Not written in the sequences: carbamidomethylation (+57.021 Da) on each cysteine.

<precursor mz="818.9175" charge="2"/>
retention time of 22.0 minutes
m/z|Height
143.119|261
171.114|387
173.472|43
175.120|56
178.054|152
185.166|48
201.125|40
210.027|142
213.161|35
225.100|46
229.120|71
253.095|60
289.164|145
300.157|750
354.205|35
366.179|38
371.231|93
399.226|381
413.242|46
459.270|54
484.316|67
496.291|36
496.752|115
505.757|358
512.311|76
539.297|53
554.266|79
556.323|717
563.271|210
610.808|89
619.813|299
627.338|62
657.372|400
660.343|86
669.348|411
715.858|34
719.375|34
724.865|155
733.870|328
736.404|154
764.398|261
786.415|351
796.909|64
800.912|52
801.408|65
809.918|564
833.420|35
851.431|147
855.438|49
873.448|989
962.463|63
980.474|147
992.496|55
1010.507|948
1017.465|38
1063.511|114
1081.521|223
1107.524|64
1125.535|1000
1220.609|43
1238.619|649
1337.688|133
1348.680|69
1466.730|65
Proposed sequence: GIEVLDHSETPGLGGR (99%)
Modified residues: none
Monoisotopic mass: 1635.8216 Da
Precursor mass error: -0.7 ppm
Backbone bonds with an ion: 12 of 15
From protein: Putative Na(+)-translocating NADH-quinone reductase subunit C (NqrC, Q1Q256)
Residues: 146-161
Species: Kuenenia stuttgartiensis
Observed mass: 1635.820 Da
Residues the ladder does not order: G1-I2, G12-L13
Annotation: 1125.535 -> y11, 873.448 -> y9, 1010.507 -> y10, 300.157 -> b3, 556.323 -> y6, 1238.619 -> y12, 809.918 -> prec-H2O^2+, 669.348 -> y13^2+, 657.372 -> y7, 171.114 -> b2, 399.226 -> b4, 505.757 -> y10^2+, 786.415 -> y8, 733.870 -> y14^2+, 619.813 -> y12^2+, 764.398 -> b7, 143.119 -> a2, 1081.521 -> b10, 563.271 -> y11^2+, 724.865 -> y14-H2O^2+, 736.404 -> a7, 851.431 -> b8, 980.474 -> b9, 289.164 -> y3, 1337.688 -> y13, 496.752 -> y10-H2O^2+, 1063.511 -> b10-H2O, 371.231 -> a4, 610.808 -> y12-H2O^2+, 660.343 -> y13-H2O^2+, 554.266 -> y11-H2O^2+, 512.311 -> b5, 229.120 -> EV internal, 1348.680 -> b13, 484.316 -> a5, 1466.730 -> y14, 1107.524 -> y11-H2O, 962.463 -> b9-H2O, 627.338 -> b6, 253.095 -> DH internal, 175.120 -> y1, 992.496 -> y10-H2O, 459.270 -> y5, 539.297 -> y6-NH3, 855.438 -> y9-H2O, 185.166 -> VL-CO internal, 225.100 -> HS internal, 1220.609 -> y12-H2O, 201.125 -> EV-CO internal, 366.179 -> LDH internal, 833.420 -> b8-H2O, 213.161 -> VL internal

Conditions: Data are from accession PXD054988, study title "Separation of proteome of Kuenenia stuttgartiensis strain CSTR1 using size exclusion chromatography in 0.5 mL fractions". The biological material was derived from Candidatus Kuenenia stuttgartensis. Experimental condition: run type: fraction series; strain: CSTR1; material: cell extract; extract: size exclusion fraction F3 (0.5 mL); fraction: F3. Digestion: trypsin. The instrument was Orbitrap Fusion, and the fragmentation method was HCD.